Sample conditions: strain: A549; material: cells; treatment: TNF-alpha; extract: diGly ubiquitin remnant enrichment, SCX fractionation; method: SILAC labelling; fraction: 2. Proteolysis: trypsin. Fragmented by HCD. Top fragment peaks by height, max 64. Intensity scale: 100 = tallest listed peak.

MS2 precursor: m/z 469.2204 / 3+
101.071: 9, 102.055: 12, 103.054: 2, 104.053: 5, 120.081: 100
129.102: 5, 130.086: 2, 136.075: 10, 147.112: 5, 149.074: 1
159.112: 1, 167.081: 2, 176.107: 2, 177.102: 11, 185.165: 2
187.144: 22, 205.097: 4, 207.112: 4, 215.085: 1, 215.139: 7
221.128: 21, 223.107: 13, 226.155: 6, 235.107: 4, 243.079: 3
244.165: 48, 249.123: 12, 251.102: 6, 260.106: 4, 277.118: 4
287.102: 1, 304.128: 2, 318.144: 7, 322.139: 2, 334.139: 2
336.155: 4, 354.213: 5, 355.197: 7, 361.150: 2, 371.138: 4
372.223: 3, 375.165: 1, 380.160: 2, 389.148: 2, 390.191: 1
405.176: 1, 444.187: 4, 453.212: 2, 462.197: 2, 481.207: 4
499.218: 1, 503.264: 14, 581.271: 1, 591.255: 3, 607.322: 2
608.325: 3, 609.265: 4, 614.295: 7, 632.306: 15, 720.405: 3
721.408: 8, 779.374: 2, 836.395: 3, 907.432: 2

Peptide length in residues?
Peptide length = 12 residues.

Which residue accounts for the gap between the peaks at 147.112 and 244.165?
The difference is 97.053, which corresponds to proline (P), residue mass 97.053.

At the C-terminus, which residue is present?
K, that is, lysine.

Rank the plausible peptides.
TFSYAGFEMQPK, probability 0.99

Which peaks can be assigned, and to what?
120.081 imm(F) | 244.165 y_2 | 221.128 a_2 | 632.306 y_5 | 503.264 y_4 | 223.107 internal-SY-28 | 102.055 imm(E) | 249.123 b_2 | 177.102 internal-GF-28 | 136.075 imm(Y) | 101.071 imm(Q) | 318.144 b_3-18 | 355.197 y_3-17 | 614.295 y_5-18 | 251.102 internal-SY | 226.155 y_2-18 | 104.053 imm(M) | 147.112 y_1 | 129.102 y_1-18 | 354.213 y_3-18 | 277.118 internal-FE | 609.265 b_6-18 | 336.155 b_3 | 205.097 internal-GF | 235.107 internal-FS | 260.106 internal-MQ | 207.112 internal-FS-28 | 481.207 b_4-18 | 371.138 internal-EMQ-18 | 836.395 y_7 | 372.223 y_3 | 334.139 internal-GFE | 779.374 y_6 | 322.139 internal-SYA | 907.432 y_8 | 304.128 internal-SYA-18 | 130.086 y_1-17 | 389.148 internal-EMQ | 390.191 y_6^2 | 405.176 internal-AGFE | 499.218 b_4

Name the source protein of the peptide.
T-complex protein 1 subunit eta (CCT7, Q99832), residues 219 to 230.

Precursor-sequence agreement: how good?
Against the calculated m/z of 469.2201, the error is +0.7 ppm.

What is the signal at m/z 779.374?
What appears at m/z 779.374 is y_6, namely the last 6 residues (FEMQPK), charge 1+.

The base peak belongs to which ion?
It is imm(F) at m/z 120.081: the immonium ion of phenylalanine.